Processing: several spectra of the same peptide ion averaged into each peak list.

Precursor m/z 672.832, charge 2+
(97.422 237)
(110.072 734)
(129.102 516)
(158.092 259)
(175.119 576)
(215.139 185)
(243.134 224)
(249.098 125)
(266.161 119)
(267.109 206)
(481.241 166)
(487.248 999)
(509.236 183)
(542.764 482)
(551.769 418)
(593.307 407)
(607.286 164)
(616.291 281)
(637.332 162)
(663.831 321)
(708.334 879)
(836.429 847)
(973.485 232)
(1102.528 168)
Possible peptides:
1) LEEHKDSVMTR, probability 99%
Modifications: none; Formula: C55H93N17O20S; Calculated mass: 1343.6503 Da; Explained intensity: 92%; Bonds covered: 7 of 10; Protein match: Dual-specificity RNA pseudouridine synthase RluA (rluA, P0AA37); Location: 39-49; Taxon: Escherichia coli
Peaks accounted for:
110.072,H immonium
158.092,y1-NH3
175.119,y1
215.139,a2
243.134,b2
249.098,internal EH-H2O
266.161,internal HK
267.109,internal EH
481.241,a4
487.248,y8++
509.236,b4
542.764,y9-H2O++
551.769,y9++
593.307,y5
607.286,y10-H2O++
616.291,y10++
637.332,b5
663.831,precursor-H2O++
708.334,y6
836.429,y7
973.485,y8
1102.528,y9

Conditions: Species: Escherichia coli. The spectra were recorded with HCD fragmentation.